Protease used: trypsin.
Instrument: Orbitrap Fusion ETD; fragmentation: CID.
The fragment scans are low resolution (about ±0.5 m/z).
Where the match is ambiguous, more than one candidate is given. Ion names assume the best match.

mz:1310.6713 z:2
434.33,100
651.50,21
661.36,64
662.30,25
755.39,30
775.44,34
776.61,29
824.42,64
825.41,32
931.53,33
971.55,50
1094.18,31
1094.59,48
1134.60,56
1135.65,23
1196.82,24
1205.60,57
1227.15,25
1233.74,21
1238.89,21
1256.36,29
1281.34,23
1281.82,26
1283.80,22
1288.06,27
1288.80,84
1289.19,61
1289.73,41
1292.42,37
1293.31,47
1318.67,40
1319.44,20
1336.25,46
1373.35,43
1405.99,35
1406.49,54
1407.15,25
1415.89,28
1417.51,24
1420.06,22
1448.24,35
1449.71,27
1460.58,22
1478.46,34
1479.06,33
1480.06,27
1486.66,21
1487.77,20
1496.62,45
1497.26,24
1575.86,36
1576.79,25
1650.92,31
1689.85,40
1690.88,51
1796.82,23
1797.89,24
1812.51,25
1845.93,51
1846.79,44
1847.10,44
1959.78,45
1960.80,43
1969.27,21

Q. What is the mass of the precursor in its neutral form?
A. Neutral mass: 2619.328 Da; formula: (m/z − 1.00728) × 2.

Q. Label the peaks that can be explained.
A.
  661.36 y5
  824.42 y6
  971.55 y7
  1134.60 y8
  1205.60 y9
  1318.67 y10
  1575.86 y12
  1689.85 y13
  1845.93 y15
  1094.18 y18²⁺
  434.33 b1
  775.44 b4
  931.53 b6
  1415.89 b10
  1486.66 b11
  1796.82 b13
  825.41 y6 13C
  1135.65 y8 13C
  1487.77 b11 13C
  1576.79 y12 13C
  1690.88 y13 13C
  1797.89 b13 13C
  1846.79 y15 13C

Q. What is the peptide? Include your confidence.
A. (itraq8)-EPMIGVNQELAYFYPELFR
Reliability: very high, 99%
Close rivals: none